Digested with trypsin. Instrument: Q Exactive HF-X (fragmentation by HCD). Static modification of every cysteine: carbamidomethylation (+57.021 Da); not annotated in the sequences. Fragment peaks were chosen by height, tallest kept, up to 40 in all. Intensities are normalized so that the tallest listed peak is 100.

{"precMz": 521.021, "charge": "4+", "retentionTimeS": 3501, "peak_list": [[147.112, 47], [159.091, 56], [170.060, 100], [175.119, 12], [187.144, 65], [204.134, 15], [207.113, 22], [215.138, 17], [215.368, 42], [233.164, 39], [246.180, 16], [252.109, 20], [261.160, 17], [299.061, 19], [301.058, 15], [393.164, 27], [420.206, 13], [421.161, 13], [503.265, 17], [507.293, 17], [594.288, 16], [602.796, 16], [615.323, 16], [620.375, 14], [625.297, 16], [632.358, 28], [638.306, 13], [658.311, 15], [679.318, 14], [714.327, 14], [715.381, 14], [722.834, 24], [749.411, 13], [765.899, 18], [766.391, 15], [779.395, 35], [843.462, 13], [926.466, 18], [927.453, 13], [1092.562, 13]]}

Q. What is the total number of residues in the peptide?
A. A total of 18 residues.

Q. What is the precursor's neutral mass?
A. Subtract 1.00728 from the m/z and multiply the result by 4: 2080.055 Da.

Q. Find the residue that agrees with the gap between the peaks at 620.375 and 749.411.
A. gap=129.036; residue=glutamate (E); residue mass=129.043

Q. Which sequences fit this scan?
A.
1. WGGHLTSIHSQQELNFVK	0.99

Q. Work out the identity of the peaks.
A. y1 at 147.11, imm. W at 159.09, y2 at 246.18, GGH internal at 252.11, y8^2+ at 503.27, y4 at 507.29, b11-17^2+ at 594.29, b11^2+ at 602.80, y10^2+ at 615.32, y5 at 620.38, b12-17^2+ at 658.31, y12^2+ at 715.38, b13-17^2+ at 722.83, y6 at 749.41, y13^2+ at 765.90, y9 at 1092.56

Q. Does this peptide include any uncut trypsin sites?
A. It has none.